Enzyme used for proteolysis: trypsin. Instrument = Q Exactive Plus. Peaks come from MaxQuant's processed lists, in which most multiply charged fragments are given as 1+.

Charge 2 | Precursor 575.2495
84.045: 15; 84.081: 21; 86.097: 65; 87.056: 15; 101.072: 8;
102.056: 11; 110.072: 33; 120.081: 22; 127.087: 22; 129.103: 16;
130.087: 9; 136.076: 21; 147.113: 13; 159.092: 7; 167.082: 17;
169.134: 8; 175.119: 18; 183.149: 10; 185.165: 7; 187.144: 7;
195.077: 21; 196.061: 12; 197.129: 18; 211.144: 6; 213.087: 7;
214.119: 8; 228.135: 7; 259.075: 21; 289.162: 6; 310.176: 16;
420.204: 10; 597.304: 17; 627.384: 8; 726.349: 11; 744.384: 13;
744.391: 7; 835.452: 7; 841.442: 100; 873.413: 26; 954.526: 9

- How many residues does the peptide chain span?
  Residue count: 8.

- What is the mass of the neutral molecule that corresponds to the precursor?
  That works out to 1148.484 Da: (m/z − 1.00728) × 2.

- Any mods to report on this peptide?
  Yes, list oxidation on M2.

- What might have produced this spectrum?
  #1 EM[+15.9949]FETWYK (99%)

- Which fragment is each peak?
    147.113 y1
  310.176 y2
  597.304 y4
  726.349 y5
  873.413 y6
  129.103 y1-H2O
  130.087 y1-NH3
  213.087 b2-CH4SO
  259.075 b2-H2O
  102.056 a1
  84.045 imm E-H2O
  84.081 imm K-NH3
  120.081 imm F
  136.076 imm Y
  159.092 imm W